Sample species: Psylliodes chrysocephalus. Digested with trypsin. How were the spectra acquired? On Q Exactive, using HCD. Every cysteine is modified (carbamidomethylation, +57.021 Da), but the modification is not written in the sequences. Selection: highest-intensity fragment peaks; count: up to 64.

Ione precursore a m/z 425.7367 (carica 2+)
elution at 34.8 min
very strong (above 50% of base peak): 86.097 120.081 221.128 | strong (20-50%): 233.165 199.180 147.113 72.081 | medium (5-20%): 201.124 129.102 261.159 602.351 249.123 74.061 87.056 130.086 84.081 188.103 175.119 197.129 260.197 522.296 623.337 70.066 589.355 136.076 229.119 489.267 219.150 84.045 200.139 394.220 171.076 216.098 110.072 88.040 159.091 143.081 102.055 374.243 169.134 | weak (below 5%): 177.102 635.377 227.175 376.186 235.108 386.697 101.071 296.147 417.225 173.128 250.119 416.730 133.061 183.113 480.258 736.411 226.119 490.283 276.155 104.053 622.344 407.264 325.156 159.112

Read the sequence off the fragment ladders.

The precursor sits at m/z 425.7367 with charge 2+, so the neutral mass is 849.459 Da.

y series, reading in from the C-terminus, initial value water plus a proton (19.018):
y1 147.113: +128.095 = K
y2 261.159: +114.046 = N
y3 374.243: +113.084 = L/I
y4 489.267: +115.024 = D
y5 602.351: +113.084 = L/I
Going from the last y ion to the whole peptide (MH+): 248.12 = possibly F + T

Sequence with mass gaps: [248.12 Da]LDLNK. Mass does not tell L from I, so L stands for either.

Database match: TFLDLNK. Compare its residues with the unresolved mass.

TF weighs 248.116, for the gap of 248.12.
Whole peptide: calculated 849.460 Da, measured 849.459.

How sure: 0.98
Explained peaks: y1+ +K at 147.113; y2+ +N at 261.159; y3+ +L at 374.243; y4+ +D at 489.267; y5+ +L at 602.351; b2+ +TF at 249.123; y1-H2O+ at 129.102; y1-NH3+ at 130.086; a1+ at 74.061; a2+ at 221.128; prec-H2O++ at 416.730; prec-NH3++ at 417.225; internal LD-CO at 201.124; internal LD at 229.119; internal FLD at 376.186; immonium K-NH3 at 84.081; immonium L/I at 86.097; immonium N at 87.056; immonium D at 88.040; immonium F at 120.081